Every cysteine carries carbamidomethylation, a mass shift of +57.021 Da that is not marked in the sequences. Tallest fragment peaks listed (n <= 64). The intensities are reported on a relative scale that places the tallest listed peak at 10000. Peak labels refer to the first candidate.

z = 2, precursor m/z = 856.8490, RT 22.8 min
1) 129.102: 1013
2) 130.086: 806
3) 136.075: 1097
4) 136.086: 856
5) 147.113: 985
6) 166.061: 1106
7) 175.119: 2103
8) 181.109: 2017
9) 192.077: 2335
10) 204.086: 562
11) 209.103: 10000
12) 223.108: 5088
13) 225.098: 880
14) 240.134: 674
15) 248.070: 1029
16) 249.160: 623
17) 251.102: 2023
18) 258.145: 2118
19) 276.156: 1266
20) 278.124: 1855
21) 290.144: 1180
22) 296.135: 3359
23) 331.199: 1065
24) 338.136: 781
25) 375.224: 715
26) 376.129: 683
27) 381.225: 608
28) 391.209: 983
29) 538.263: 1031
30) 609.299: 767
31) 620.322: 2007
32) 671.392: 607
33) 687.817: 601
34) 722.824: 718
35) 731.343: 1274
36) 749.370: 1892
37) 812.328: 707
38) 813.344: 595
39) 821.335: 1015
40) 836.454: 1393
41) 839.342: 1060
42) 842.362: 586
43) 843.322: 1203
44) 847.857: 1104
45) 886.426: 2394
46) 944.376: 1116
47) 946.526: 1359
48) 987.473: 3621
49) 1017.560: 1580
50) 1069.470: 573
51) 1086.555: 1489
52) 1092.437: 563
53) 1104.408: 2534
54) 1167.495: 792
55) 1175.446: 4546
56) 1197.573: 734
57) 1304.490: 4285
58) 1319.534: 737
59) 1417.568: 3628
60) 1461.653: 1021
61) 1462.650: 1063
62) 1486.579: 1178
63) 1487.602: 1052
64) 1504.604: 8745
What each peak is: y1 175.119 | y2 290.144 | y6 843.322 | y7 944.376 | y8 1104.408 | y9 1175.446 | y10 1304.490 | y11 1417.568 | y12 1504.604 | y13(2+) 821.335 | b2 209.103 | b3 296.135 | b5 538.263 | b6 609.299 | y13-H2O(2+) 812.328 | b3-H2O 278.124 | b4-H2O 391.209 | a2 181.109 | internal-HS 225.098 | imm. Y 136.075
Proposed peptides:
  AHSLEACTCTYEDR, probability 0.99
Modified residues: only the fixed ones; Calculated monoisotopic mass: 1711.6930 Da; Precursor mass error: -5.6 ppm; Explained intensity: 49%; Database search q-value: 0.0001; Source protein: Mucin-5B (MUC5B, Q9HC84); Measured neutral mass: 1711.683 Da; Cleavage: one end was not made by the enzyme; Stretches of unproven order: C9-E12

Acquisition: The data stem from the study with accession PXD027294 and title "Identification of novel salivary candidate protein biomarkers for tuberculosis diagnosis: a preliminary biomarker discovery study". organism=Homo sapiens. Sample conditions: material: saliva. The proteins were cleaved with trypsin. Setup: Q Exactive, HCD.